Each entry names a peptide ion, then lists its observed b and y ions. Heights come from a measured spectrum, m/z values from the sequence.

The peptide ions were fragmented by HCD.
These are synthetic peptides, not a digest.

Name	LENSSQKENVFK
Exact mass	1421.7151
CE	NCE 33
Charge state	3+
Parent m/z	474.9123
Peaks
  147.113	73 (y1)
  197.128	13 (y3^2)
  243.134	49 (b2)
  294.181	67 (y2)
  357.177	7 (b3)
  382.719	5 (y6^2)
  393.250	8 (y3)
  490.264	25 (y8^2)
  507.293	17 (y4)
  533.780	41 (y9^2)
  590.801	97 (y10^2)
  636.335	30 (y5)
  638.812	5 (b11^2)
  655.323	100 (y11^2)
  764.430	35 (y6)
  892.489	12 (y7)
  979.521	20 (y8)
  1066.553	12 (y9)
//

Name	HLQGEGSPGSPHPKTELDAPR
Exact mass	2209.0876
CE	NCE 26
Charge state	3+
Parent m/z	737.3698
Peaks
  251.150	95 (b2)
  343.209	49 (y3)
  379.209	13 (b3)
  513.783	18 (y9^2)
  592.776	41 (b12^2)
  709.326	16 (b7)
  823.418	30 (y16^2)
  916.450	72 (y18^2)
  934.450	47 (b18^2)
  980.480	100 (y19^2)
  1026.558	42 (y9)
  1037.022	20 (y20^2)
//

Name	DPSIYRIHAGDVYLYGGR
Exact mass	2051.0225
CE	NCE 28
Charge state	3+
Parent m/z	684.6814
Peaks
  175.119	7 (y1)
  213.087	22 (b2)
  289.162	18 (y3)
  300.119	28 (b3)
  364.690	2 (y6^2)
  366.687	3 (b6^2)
  413.203	6 (b4)
  423.229	2 (b7^2)
  452.225	56 (y4)
  491.759	45 (b8^2)
  527.277	35 (b9^2)
  535.767	3 (y10^2)
  555.788	59 (b10^2)
  565.309	53 (y5)
  576.266	3 (b5)
  604.296	20 (y11^2)
  613.302	86 (b11^2)
  660.838	3 (y12^2)
  662.836	49 (b12^2)
  728.373	84 (y6)
  732.367	8 (b6)
  738.889	14 (y13^2)
  744.367	30 (b13^2)
  800.910	11 (b14^2)
  820.421	100 (y14^2)
  827.441	33 (y7)
  845.452	18 (b7)
  876.963	45 (y15^2)
  882.441	4 (b15^2)
  920.479	80 (y16^2)
  942.468	13 (y8)
  982.510	9 (b8)
  999.489	40 (y9)
  1070.526	35 (y10)
  1207.585	4 (y11)
  1225.596	2 (b11)
  1324.664	2 (b12)
//

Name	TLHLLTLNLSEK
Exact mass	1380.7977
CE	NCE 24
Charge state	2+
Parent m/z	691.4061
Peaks
  147.113	2 (y1)
  215.139	2 (b2)
  276.155	1 (y2)
  352.198	25 (b3)
  352.203	25 (y6^2)
  363.187	4 (y3)
  453.774	1 (b8^2)
  465.282	16 (b4)
  476.271	1 (y4)
  510.316	1 (b9^2)
  553.832	1 (b10^2)
  578.366	10 (b5)
  584.340	100 (y10^2)
  590.314	4 (y5)
  640.882	4 (y11^2)
  679.414	3 (b6)
  703.398	5 (y6)
  792.498	1 (b7)
  804.446	17 (y7)
  906.541	2 (b8)
  917.530	26 (y8)
  1019.625	2 (b9)
  1030.614	22 (y9)
  1106.657	1 (b10)
  1167.673	4 (y10)
  1235.699	1 (b11)
//

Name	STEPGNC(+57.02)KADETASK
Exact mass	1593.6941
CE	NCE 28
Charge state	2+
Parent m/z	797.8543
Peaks
  147.113	2 (y1)
  189.087	2 (b2)
  234.145	6 (y2)
  305.182	3 (y3)
  318.130	1 (b3)
  406.230	4 (y4)
  535.272	4 (y5)
  562.256	1 (y10^2)
  586.247	1 (b6)
  639.293	100 (y12^2)
  650.299	2 (y6)
  703.814	8 (y13^2)
  721.336	3 (y7)
  724.802	1 (b14^2)
  746.277	1 (b7)
  754.338	2 (y14^2)
  849.431	2 (y8)
  945.409	1 (b9)
  1009.462	3 (y9)
  1060.436	3 (b10)
  1123.505	1 (y10)
  1180.526	2 (y11)
  1189.479	2 (b11)
  1277.579	11 (y12)
  1290.527	1 (b12)
  1361.564	2 (b13)
  1448.596	1 (b14)
//

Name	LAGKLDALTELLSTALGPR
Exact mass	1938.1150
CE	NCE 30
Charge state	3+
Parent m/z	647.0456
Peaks
  185.128	5 (b2)
  272.172	8 (y2)
  329.193	33 (y3)
  442.277	32 (y4)
  506.787	37 (b10^2)
  513.314	18 (y5)
  563.329	12 (b11^2)
  598.356	10 (b6)
  614.362	37 (y6)
  635.872	5 (y12^2)
  669.393	9 (b7)
  701.394	100 (y7)
  782.477	19 (b8)
  814.478	44 (y8)
  883.525	8 (b9)
  927.562	15 (y9)
  1012.567	49 (b10)
  1056.605	8 (y10)
  1125.651	24 (b11)
//